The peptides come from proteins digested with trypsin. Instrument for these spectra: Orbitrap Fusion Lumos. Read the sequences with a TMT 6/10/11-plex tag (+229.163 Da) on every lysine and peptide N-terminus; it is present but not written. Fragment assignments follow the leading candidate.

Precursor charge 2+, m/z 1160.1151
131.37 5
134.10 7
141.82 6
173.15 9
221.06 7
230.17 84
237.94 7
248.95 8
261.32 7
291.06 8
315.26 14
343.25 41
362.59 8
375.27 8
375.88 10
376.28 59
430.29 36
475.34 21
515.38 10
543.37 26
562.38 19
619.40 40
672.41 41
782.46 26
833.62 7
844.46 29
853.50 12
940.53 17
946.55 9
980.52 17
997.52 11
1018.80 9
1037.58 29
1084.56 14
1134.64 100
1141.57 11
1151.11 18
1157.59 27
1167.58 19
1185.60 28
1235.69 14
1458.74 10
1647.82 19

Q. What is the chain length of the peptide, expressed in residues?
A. A total of 18 residues.

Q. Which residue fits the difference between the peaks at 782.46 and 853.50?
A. The gap comes to 71.04. The residue that fits is alanine (A), residue mass 71.04.

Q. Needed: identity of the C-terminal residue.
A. Lysine, written K.

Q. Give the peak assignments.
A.
376.28: y1 +K
475.34: y2 +V
562.38: y3 +S
619.40: y4 +G
782.46: y5 +Y
853.50: y6 +A
940.53: y7 +S
1037.58: y8 +P
1134.64: y9 +P
1235.69: y10 +T
1647.82: y14
343.25: b1 +L
430.29: b2 +S
543.37: b3 +L
672.41: b4 +E
844.46: b6 +GD
997.52: b7 +H[Oxidation]
1084.56: b8 +S
1185.60: b9 +T
1458.74: y12-NH3
1167.58: b9-H2O
315.26: a1
515.38: a3
1157.59: a9
1151.11: precursor-H2O(2+)
230.17: tag ion

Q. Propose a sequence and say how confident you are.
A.
#1 LSLEGDH[Oxidation]STPPSAYGSVK (prob. 90%)

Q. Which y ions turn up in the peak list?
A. y1, y2, y3, y4, y5, y6, y7, y8, y9, y10 and y14.